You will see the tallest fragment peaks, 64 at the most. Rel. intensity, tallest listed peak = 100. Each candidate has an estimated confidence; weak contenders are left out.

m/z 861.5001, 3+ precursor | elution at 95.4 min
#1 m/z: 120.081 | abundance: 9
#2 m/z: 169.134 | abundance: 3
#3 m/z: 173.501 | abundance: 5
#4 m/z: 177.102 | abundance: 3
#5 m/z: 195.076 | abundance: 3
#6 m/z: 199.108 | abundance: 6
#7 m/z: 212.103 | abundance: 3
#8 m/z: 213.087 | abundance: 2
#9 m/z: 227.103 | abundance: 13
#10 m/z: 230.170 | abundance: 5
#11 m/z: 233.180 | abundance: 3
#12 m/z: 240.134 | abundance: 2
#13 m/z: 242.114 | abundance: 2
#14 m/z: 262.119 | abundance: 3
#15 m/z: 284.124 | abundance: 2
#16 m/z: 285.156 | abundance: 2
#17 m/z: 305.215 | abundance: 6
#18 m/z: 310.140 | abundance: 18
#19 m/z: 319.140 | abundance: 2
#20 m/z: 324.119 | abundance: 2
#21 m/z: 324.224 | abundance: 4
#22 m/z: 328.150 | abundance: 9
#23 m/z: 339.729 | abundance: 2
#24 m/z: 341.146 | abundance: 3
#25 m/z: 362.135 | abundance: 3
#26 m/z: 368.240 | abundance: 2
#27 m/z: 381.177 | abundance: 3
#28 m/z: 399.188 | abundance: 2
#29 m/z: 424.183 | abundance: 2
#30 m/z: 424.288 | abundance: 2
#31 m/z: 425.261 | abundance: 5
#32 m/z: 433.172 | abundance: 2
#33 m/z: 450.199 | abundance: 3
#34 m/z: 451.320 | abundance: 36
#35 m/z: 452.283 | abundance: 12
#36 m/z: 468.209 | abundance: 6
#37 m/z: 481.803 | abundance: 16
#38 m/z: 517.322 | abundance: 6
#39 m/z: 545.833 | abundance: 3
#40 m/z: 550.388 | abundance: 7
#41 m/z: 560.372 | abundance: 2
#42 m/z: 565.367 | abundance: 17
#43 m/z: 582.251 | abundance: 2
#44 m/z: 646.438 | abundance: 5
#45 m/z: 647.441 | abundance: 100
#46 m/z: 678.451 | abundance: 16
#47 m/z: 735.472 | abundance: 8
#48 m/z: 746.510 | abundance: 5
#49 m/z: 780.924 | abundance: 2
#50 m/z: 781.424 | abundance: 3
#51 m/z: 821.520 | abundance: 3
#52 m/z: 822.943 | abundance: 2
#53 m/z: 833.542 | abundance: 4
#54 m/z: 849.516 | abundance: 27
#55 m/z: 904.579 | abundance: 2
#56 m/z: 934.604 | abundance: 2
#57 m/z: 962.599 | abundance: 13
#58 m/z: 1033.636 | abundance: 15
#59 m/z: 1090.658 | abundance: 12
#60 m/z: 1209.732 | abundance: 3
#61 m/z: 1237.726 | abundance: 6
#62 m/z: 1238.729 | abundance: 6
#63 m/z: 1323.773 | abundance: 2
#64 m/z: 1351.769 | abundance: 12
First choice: [+304.2071]-FLLGNLAGFNPETASVPVK[+304.2071] 99%
Cleavages seen: 16 of 18
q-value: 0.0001
Neutral mass: 2581.478 Da
Stretches of unproven order: P11-T13
Peaks accounted for: 451.320 y1; 550.388 y2; 647.441 y3; 324.224 y3^2; 746.510 y4; 833.542 y5; 904.579 y6; 452.283 b1; 565.367 b2; 678.451 b3; 735.472 b4; 849.516 b5; 962.599 b6; 1033.636 b7; 1090.658 b8; 1237.726 b9; 1351.769 b10; 424.288 a1; 821.520 a5; 934.604 a6; 1209.732 a9; 1323.773 a10; 199.108 int PE-28; 212.103 int NP; 227.103 int PE; 262.119 int FN; 285.156 int LGN; 310.140 int PET-18; 319.140 int GFN; 328.150 int PET; 341.146 int NPE; 399.188 int PETA; 120.081 immonium F; 305.215 whole tag; 1238.729 b9 iso1

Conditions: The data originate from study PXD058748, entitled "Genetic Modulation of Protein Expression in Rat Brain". Material from Rattus norvegicus was analysed. Recorded for this sample: material: whole brain. The enzyme used for digestion was trypsin. Recorded with HCD fragmentation (instrument: Orbitrap Fusion).